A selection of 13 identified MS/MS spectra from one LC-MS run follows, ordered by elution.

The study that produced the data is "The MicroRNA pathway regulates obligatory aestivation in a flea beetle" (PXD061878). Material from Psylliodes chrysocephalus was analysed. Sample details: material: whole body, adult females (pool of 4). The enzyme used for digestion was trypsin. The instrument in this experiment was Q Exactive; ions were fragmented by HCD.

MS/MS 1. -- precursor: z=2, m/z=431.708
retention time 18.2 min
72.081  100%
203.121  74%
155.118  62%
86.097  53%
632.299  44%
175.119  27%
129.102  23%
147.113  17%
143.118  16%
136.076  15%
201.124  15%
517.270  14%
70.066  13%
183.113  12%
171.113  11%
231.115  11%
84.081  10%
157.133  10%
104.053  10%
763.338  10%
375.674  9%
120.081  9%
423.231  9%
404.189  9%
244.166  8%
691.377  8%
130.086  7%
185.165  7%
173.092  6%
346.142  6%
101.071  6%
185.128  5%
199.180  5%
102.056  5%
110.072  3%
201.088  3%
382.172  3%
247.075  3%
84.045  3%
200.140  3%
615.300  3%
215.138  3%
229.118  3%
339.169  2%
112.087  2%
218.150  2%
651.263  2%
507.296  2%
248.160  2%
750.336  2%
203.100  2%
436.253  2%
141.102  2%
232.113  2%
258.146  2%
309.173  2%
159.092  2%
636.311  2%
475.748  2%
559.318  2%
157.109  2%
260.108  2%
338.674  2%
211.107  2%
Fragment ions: 175.12 y1, 404.19 y3, 517.27 y4, 632.30 y5, 763.34 y6, 382.17 y6(2+), 231.12 b2, 346.14 b3, 157.11 y1-H2O, 203.12 a2, 201.12 int. DI-CO, 229.12 int. DI, 247.08 int. MD, 72.08 imm. V, 86.10 imm. L/I, 104.05 imm. M, 112.09 imm. R-NH3
Call: VMDINDR
Probability: 0.95
Mods: none
Share of listed intensity explained: 54%
Protein's organism: Psylliodes chrysocephalus
Neutral mass: 861.401 Da

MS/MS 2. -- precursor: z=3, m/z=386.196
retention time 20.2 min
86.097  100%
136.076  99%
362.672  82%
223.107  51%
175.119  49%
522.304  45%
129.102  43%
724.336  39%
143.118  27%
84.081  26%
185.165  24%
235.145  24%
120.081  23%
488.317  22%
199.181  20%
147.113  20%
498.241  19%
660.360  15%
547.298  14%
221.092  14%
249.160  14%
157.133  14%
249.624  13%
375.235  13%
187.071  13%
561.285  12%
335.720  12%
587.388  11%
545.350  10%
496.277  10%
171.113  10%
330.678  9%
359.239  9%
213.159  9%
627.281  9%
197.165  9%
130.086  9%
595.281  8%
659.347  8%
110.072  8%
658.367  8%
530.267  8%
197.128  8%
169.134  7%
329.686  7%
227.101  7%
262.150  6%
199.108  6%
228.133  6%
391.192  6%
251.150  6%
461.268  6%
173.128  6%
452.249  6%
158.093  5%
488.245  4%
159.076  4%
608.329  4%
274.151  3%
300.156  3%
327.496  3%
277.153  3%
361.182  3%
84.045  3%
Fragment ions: 175.12 y1, 361.18 y3, 498.24 y4, 249.62 y4(2+), 627.28 y5, 724.34 y6, 362.67 y6(2+), 158.09 y1-NH3, 235.15 a2, 143.12 int. GL-CO, 159.08 int. AD-CO, 171.11 int. GL, 187.07 int. AD, 199.11 int. PE-CO, 221.09 int. YG, 227.10 int. PE, 84.05 imm. E-H2O, 86.10 imm. L/I, 110.07 imm. H, 136.08 imm. Y
Call: VYGLPEHADR
Probability: 0.99
Mods: none
Share of listed intensity explained: 49%
Protein's organism: Psylliodes chrysocephalus
Neutral mass: 1155.566 Da

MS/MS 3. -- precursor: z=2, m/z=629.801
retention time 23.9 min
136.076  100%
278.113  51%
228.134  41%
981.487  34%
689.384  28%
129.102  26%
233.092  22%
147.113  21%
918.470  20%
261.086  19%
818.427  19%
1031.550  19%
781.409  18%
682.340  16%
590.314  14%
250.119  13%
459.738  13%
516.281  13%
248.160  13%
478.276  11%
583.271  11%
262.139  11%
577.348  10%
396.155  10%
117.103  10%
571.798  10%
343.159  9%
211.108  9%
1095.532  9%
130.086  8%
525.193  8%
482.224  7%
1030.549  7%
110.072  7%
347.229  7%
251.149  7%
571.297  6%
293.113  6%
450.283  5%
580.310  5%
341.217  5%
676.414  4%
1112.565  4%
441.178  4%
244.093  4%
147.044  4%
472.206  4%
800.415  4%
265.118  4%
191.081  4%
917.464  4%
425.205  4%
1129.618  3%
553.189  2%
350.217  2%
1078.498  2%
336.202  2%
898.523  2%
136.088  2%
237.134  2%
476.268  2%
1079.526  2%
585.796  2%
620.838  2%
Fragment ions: 147.11 y1, 248.16 y2, 347.23 y3, 476.27 y4, 590.31 y5, 689.38 y6, 818.43 y7, 981.49 y8, 1095.53 y9, 278.11 b2, 441.18 b3, 129.10 y1-H2O, 130.09 y1-NH3, 800.42 y7-H2O, 1078.50 y9-NH3, 261.09 b2-NH3, 553.19 b4-NH3, 250.12 a2, 244.09 int. NE, 265.12 int. YE-CO, 293.11 int. YE, 343.16 int. EVN, 472.21 int. EVNE, 136.08 imm. Y
Call: YNYEVNEVTK
Probability: 0.99
Mods: none
Share of listed intensity explained: 54%
Protein's organism: Psylliodes chrysocephalus
Neutral mass: 1257.587 Da

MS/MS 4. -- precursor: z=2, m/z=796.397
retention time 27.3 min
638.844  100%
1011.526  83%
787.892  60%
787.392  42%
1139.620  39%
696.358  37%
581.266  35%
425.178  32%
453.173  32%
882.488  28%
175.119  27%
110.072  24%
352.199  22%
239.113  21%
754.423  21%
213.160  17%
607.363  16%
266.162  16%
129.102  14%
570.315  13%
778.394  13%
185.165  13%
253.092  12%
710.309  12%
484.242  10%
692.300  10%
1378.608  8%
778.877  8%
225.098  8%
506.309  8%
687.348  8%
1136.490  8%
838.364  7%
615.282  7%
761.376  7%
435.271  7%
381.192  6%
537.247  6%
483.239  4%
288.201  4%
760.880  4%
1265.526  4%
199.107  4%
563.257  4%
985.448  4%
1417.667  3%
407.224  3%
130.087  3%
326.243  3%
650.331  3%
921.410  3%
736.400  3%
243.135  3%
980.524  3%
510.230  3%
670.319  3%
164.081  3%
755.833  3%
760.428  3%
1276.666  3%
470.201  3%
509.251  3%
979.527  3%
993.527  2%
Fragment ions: 175.12 y1, 288.20 y2, 435.27 y3, 506.31 y4, 607.36 y5, 754.42 y6, 882.49 y7, 1011.53 y8, 1139.62 y9, 570.32 y9(2+), 1276.67 y10, 638.84 y10(2+), 696.36 y11(2+), 760.88 y12(2+), 453.17 b4, 581.27 b5, 710.31 b6, 838.36 b7, 985.45 b8, 1417.67 b12, 993.53 y8-H2O, 687.35 y11-H2O(2+), 563.26 b5-H2O, 692.30 b6-H2O, 425.18 a4, 787.39 prec-H2O(2+), 787.89 prec-NH3(2+), 225.10 int. DH-CO, 253.09 int. DH, 266.16 int. HK, 510.23 int. EDHK, 110.07 imm. H, 761.38 y12(2+) 13C
Call: AEDHKEQFTAFIR
Probability: 0.99
Mods: none
Share of listed intensity explained: 77%
Protein's organism: Psylliodes chrysocephalus
Neutral mass: 1590.779 Da

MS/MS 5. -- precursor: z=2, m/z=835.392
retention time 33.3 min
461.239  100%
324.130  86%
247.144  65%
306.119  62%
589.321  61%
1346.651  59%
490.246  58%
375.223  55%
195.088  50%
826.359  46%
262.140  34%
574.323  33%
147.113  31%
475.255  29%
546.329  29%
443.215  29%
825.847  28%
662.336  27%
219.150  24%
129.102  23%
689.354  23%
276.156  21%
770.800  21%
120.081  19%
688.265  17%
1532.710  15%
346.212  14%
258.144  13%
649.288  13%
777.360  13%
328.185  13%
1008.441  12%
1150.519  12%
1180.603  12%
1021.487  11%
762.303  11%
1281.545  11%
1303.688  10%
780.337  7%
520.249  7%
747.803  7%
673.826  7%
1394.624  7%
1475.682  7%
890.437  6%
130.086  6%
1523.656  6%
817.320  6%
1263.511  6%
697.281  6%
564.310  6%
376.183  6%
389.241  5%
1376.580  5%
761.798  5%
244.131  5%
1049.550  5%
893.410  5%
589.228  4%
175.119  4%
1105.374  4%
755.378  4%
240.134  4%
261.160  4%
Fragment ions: 147.11 y1, 276.16 y2, 389.24 y3, 662.34 y6, 777.36 y7, 890.44 y8, 1021.49 y9, 1150.52 y10, 1346.65 y12, 673.83 y12(2+), 1475.68 y13, 1532.71 y14, 195.09 b2, 324.13 b3, 520.25 b5, 649.29 b6, 780.34 b7, 893.41 b8, 1008.44 b9, 1281.55 b12, 1394.62 b13, 1523.66 b14, 129.10 y1-H2O, 130.09 y1-NH3, 258.14 y2-H2O, 306.12 b3-H2O, 1263.51 b12-H2O
Call: HGEPVEMLDGDTIEK
Probability: 0.99
Mods: none
Share of listed intensity explained: 40%
Protein's organism: Psylliodes chrysocephalus
Neutral mass: 1668.769 Da

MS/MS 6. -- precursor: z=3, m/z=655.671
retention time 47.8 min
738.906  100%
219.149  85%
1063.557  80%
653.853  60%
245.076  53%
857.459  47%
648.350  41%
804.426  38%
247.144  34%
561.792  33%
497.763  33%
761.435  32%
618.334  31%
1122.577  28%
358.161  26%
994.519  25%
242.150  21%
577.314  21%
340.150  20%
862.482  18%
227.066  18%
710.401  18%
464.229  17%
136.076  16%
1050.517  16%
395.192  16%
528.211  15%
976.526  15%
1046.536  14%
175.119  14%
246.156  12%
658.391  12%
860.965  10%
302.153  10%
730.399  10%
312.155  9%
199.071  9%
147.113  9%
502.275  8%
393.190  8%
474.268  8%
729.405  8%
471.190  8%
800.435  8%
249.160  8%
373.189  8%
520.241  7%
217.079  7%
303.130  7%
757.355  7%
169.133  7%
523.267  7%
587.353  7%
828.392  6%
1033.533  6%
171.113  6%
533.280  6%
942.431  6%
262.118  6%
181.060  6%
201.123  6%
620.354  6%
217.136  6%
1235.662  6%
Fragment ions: 175.12 y1, 246.16 y2, 502.28 y4, 729.41 y6, 800.44 y7, 857.46 y8, 994.52 y9, 497.76 y9(2+), 533.28 y10(2+), 1122.58 y11, 561.79 y11(2+), 1235.66 y12, 618.33 y12(2+), 653.85 y13(2+), 710.40 y14(2+), 738.91 y15(2+), 804.43 y16(2+), 860.97 y17(2+), 245.08 b2, 358.16 b3, 730.40 y15-NH3(2+), 227.07 b2-H2O, 340.15 b3-H2O, 471.19 b4-H2O, 528.21 b5-H2O, 217.08 a2, 171.11 int. GL, 242.15 int. IQ, 302.15 int. LMG, 373.19 int. MGLA
Call: EDLMGLAIGAHGANIQQAR
Probability: 0.99
Mods: none
Share of listed intensity explained: 55%
Protein's organism: Psylliodes chrysocephalus
Neutral mass: 1963.991 Da

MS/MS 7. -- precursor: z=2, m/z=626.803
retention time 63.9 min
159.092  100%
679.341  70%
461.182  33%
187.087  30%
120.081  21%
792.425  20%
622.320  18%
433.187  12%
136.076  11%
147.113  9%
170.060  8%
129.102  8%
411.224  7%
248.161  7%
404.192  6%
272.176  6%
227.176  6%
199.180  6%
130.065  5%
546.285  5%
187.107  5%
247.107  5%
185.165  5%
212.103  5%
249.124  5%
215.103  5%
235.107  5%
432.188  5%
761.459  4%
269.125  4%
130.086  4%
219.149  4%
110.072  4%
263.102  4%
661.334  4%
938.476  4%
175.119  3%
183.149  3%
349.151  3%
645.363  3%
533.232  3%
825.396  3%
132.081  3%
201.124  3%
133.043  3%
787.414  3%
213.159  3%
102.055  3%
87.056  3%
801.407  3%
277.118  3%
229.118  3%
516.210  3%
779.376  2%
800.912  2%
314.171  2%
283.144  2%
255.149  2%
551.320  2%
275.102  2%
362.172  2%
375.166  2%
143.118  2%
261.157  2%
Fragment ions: 147.11 y1, 248.16 y2, 411.22 y3, 622.32 y5, 679.34 y6, 792.43 y7, 275.10 b2, 461.18 b3, 129.10 y1-H2O, 130.09 y1-NH3, 661.33 y6-H2O, 247.11 a2, 433.19 a3, 212.10 int. PN, 269.13 int. GPN, 375.17 int. PNY, 432.19 int. GPNY, 87.06 imm. N, 136.08 imm. Y, 159.09 imm. W
Call: [Gln->pyro-Glu]-QYWLGPNYTK
Probability: 0.99
Mods: cyclisation to pyroglutamate on the N-terminus
Share of listed intensity explained: 61%
Protein's organism: Psylliodes chrysocephalus
Neutral mass: 1251.591 Da

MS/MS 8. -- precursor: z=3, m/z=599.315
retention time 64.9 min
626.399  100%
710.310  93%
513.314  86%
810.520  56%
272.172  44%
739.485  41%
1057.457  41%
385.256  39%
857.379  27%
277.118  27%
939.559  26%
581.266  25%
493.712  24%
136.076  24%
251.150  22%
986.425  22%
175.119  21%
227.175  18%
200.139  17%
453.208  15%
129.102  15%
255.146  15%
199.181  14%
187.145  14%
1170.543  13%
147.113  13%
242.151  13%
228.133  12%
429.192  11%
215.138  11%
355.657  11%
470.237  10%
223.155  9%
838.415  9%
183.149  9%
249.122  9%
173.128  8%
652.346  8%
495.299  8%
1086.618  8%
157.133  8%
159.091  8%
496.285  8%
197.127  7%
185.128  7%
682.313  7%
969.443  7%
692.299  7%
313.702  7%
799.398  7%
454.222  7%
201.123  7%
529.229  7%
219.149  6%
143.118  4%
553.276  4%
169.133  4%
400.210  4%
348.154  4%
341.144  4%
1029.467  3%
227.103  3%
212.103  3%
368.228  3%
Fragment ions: 175.12 y1, 272.17 y2, 385.26 y3, 513.31 y4, 626.40 y5, 313.70 y5(2+), 739.49 y6, 810.52 y7, 939.56 y8, 251.15 b2, 453.21 b4, 581.27 b5, 710.31 b6, 355.66 b6(2+), 857.38 b7, 429.19 b7(2+), 986.43 b8, 493.71 b8(2+), 1057.46 b9, 529.23 b9(2+), 1170.54 b10, 255.15 y2-NH3, 368.23 y3-NH3, 496.29 y4-NH3, 692.30 b6-H2O, 223.16 a2, 553.28 a5, 682.31 a6, 1029.47 a9, 157.13 int. AL-CO, 173.13 int. LS-CO, 185.13 int. AL, 199.18 int. LL-CO, 201.12 int. LS, 227.18 int. LL, 242.15 int. LQ, 249.12 int. EF-CO, 277.12 int. EF, 348.15 int. FEA
Call: HLSDQEFEALLQLPR
Probability: 0.99
Mods: none
Share of listed intensity explained: 80%
Protein's organism: Psylliodes chrysocephalus
Neutral mass: 1794.923 Da

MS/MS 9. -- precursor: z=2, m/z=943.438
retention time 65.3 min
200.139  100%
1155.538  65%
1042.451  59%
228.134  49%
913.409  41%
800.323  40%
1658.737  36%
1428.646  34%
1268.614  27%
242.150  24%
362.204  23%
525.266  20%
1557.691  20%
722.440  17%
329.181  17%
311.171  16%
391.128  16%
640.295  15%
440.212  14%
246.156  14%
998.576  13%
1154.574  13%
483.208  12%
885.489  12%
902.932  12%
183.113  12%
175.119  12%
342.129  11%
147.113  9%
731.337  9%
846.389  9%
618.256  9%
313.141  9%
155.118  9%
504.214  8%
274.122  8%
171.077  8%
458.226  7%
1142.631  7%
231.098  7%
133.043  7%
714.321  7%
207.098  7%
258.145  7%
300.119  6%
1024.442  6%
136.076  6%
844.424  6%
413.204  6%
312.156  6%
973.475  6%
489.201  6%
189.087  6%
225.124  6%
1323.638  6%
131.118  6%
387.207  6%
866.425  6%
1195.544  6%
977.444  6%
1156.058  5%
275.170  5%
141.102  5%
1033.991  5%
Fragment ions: 147.11 y1, 275.17 y2, 362.20 y3, 525.27 y4, 640.30 y5, 800.32 y6, 913.41 y7, 1042.45 y8, 1155.54 y9, 1268.61 y10, 1428.65 y11, 1557.69 y12, 1658.74 y13, 228.13 b2, 329.18 b3, 458.23 b4, 618.26 b5, 731.34 b6, 844.42 b7, 973.48 b8, 258.15 y2-NH3, 1024.44 y8-H2O, 311.17 b3-H2O, 312.16 b3-NH3, 440.21 b4-H2O, 714.32 b6-NH3, 200.14 a2, 231.10 int. TE, 274.12 int. C[Carbamidomethyl]L, 387.21 int. C[Carbamidomethyl]LL, 391.13 int. TEC[Carbamidomethyl], 504.21 int. ITEC[Carbamidomethyl], 133.04 imm. C(cam), 136.08 imm. Y
Call: NITEC[Carbamidomethyl]LLELC[Carbamidomethyl]DYSQK
Probability: 0.99
Mods: carbamidomethylation on C5 and carbamidomethylation on C10
Share of listed intensity explained: 72%
Protein's organism: Psylliodes chrysocephalus
Neutral mass: 1884.861 Da

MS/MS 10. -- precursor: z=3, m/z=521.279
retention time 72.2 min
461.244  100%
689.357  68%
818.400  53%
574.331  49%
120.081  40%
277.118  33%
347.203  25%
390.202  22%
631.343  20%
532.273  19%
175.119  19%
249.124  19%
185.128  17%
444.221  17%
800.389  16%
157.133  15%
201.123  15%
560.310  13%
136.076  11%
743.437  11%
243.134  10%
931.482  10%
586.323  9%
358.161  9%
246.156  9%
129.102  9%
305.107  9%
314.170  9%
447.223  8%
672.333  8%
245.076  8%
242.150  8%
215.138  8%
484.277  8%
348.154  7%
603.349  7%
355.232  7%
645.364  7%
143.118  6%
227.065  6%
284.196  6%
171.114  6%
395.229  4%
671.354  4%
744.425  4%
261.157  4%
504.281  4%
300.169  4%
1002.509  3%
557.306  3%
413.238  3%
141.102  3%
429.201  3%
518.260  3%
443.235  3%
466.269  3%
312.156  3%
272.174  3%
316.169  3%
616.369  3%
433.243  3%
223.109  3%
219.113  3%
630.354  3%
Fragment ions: 175.12 y1, 246.16 y2, 347.20 y3, 574.33 y5, 689.36 y6, 818.40 y7, 931.48 y8, 277.12 b2, 390.20 b3, 461.24 b4, 560.31 b5, 631.34 b6, 744.43 b7, 443.24 y4-H2O, 444.22 y4-NH3, 557.31 y5-NH3, 672.33 y6-NH3, 800.39 y7-H2O, 249.12 a2, 433.24 a4, 603.35 a6, 143.12 int. AV-CO, 157.13 int. LA-CO, 171.11 int. AV, 185.13 int. LA, 215.14 int. EL-CO, 227.07 int. ED-H2O, 242.15 int. AVA, 243.13 int. EL, 245.08 int. ED, 284.20 int. LAV, 314.17 int. ELA, 355.23 int. LAVA, 358.16 int. LED, 413.24 int. ELAV, 429.20 int. ALED, 120.08 imm. F
Call: FELAVALEDLNTAR
Probability: 0.99
Mods: none
Share of listed intensity explained: 80%
Protein's organism: Psylliodes chrysocephalus
Neutral mass: 1560.815 Da

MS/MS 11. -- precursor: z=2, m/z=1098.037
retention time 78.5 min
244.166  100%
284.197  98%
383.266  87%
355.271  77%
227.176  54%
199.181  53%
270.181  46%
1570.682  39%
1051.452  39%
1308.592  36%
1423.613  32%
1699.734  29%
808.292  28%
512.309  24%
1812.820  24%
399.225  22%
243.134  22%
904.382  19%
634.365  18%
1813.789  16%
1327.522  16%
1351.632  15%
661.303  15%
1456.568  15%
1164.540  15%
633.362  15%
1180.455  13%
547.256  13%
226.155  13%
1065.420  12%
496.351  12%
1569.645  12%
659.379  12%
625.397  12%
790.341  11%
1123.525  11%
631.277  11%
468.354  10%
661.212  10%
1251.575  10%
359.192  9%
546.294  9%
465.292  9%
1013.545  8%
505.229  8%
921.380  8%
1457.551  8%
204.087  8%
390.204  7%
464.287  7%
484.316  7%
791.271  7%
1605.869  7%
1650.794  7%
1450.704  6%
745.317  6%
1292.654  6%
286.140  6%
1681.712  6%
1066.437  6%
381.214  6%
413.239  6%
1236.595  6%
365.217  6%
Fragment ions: 244.17 y2, 359.19 y3, 547.26 y5, 661.30 y6, 790.34 y7, 904.38 y8, 1051.45 y9, 1164.54 y10, 1251.58 y11, 1308.59 y12, 1423.61 y13, 1570.68 y14, 1699.73 y15, 1812.82 y16, 227.18 b2, 284.20 b3, 383.27 b4, 496.35 b5, 625.40 b6, 226.16 y2-H2O, 1681.71 y15-H2O, 199.18 a2, 355.27 a4, 468.35 a5, 243.13 int. IE, 270.18 int. IGV, 390.20 int. IEF, 399.23 int. GVIE, 505.23 int. IEFD
Call: IIGVIEFDGSIFNENGMDPK
Probability: 0.99
Mods: none
Share of listed intensity explained: 71%
Protein's organism: Psylliodes chrysocephalus
Neutral mass: 2194.059 Da

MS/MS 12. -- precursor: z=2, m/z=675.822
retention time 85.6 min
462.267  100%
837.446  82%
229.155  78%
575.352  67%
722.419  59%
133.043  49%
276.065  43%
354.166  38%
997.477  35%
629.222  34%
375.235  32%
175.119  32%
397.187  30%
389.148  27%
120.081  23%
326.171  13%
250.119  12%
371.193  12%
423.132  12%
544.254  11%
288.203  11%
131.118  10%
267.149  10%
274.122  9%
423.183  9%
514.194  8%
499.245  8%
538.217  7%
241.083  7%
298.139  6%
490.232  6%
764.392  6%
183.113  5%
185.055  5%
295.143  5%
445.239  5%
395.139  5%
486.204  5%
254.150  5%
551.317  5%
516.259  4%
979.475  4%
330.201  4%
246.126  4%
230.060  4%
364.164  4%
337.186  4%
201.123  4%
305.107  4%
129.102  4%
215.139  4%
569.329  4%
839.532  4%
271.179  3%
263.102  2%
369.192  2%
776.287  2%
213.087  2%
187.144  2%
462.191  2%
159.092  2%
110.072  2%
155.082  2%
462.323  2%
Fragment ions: 175.12 y1, 288.20 y2, 375.24 y3, 462.27 y4, 575.35 y5, 722.42 y6, 837.45 y7, 997.48 y8, 499.25 y8(2+), 241.08 b2, 354.17 b3, 514.19 b4, 629.22 b5, 776.29 b6, 271.18 y2-NH3, 445.24 y4-NH3, 979.48 y8-H2O, 490.23 y8-H2O(2+), 213.09 a2, 326.17 a3, 486.20 a4, 183.11 int. LS-H2O, 201.12 int. LS, 246.13 int. LC[Carbamidomethyl]-CO, 263.10 int. DF, 274.12 int. LC[Carbamidomethyl], 276.07 int. C[Carbamidomethyl]D, 389.15 int. LC[Carbamidomethyl]D, 423.13 int. C[Carbamidomethyl]DF, 120.08 imm. F, 133.04 imm. C(cam)
Call: [Gln->pyro-Glu]-QELC[Carbamidomethyl]DFLSSLR
Probability: 0.99
Mods: cyclisation to pyroglutamate on the N-terminus and carbamidomethylation on C4
Share of listed intensity explained: 73%
Protein's organism: Psylliodes chrysocephalus
Neutral mass: 1349.629 Da

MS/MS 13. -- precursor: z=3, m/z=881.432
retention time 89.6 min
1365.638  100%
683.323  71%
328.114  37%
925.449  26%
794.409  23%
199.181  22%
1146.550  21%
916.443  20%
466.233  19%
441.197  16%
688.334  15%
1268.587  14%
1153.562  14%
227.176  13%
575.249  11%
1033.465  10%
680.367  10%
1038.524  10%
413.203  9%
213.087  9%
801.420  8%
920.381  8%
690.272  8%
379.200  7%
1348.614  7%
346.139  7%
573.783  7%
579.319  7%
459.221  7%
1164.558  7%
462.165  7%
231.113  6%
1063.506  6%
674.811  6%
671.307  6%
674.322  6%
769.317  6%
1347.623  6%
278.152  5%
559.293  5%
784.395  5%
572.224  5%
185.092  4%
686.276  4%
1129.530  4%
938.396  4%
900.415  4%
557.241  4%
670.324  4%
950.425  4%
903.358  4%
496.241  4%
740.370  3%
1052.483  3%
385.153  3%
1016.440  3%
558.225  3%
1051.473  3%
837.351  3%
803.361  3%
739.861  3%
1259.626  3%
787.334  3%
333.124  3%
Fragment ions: 278.15 y2, 379.20 y3, 466.23 y4, 579.32 y5, 680.37 y6, 794.41 y7, 925.45 y8, 1038.52 y9, 1153.56 y10, 1268.59 y11, 1365.64 y12, 683.32 y12(2+), 739.86 y13(2+), 227.18 b2, 559.29 b5, 688.33 b6, 801.42 b7, 916.44 b8, 1063.51 b9, 1164.56 b10, 1347.62 y12-H2O, 1348.61 y12-NH3, 674.32 y12-H2O(2+), 674.81 y12-NH3(2+), 670.32 b6-H2O, 671.31 b6-NH3, 784.40 b7-NH3, 1146.55 b10-H2O, 1259.63 b11-H2O, 199.18 a2, 185.09 int. PD-CO, 213.09 int. PD, 328.11 int. PDD, 333.12 int. SNM, 441.20 int. IPDD, 462.17 int. SNME, 740.37 y13(2+) 13C
Call: IISNMELDFTIPDDLMNTLSTMK
Probability: 0.99
Mods: none
Share of listed intensity explained: 80%
Protein's organism: Psylliodes chrysocephalus
Neutral mass: 2641.274 Da